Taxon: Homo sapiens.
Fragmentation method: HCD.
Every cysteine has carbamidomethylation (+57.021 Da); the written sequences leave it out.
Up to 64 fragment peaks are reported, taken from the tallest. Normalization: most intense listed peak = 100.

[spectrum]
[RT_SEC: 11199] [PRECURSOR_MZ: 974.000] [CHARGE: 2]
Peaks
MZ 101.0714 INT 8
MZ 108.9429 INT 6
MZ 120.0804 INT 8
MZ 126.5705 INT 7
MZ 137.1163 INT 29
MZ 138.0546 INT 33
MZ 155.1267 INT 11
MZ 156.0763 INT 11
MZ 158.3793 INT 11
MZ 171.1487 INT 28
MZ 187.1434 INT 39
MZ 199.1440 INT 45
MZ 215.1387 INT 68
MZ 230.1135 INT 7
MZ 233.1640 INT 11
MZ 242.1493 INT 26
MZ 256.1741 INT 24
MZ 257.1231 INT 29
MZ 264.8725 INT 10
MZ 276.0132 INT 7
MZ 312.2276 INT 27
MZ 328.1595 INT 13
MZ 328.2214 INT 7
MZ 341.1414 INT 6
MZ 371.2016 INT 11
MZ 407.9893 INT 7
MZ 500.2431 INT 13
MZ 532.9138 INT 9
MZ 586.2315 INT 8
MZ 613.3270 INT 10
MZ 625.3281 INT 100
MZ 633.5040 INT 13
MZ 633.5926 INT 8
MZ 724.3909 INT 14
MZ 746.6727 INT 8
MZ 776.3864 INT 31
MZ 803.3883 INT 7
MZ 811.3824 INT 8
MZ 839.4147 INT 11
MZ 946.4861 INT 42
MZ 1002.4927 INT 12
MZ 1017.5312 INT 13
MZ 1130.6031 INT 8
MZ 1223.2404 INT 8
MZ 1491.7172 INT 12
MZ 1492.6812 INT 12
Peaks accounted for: 101.0714 immonium Q, 120.0804 immonium F, 156.0763 y1, 171.1487 a2, 199.1440 b2, 257.1231 y2, 312.2276 b3, 328.1595 y3, 625.3281 y6, 724.3909 y7, 839.4147 y8, 1002.4927 y9
Peptide matches: {"VVIFEQTQYDVPSLATH": "confident, 99%"}
Modified residues: none
Chemical formula: C89H135N21O28
Calculated monoisotopic mass: 1945.9785 Da
Share of listed intensity explained: 37%
Bond coverage: 9 of 16
Taxon: Homo sapiens
Residues whose order the peaks leave open: F4-Q8, P12-L14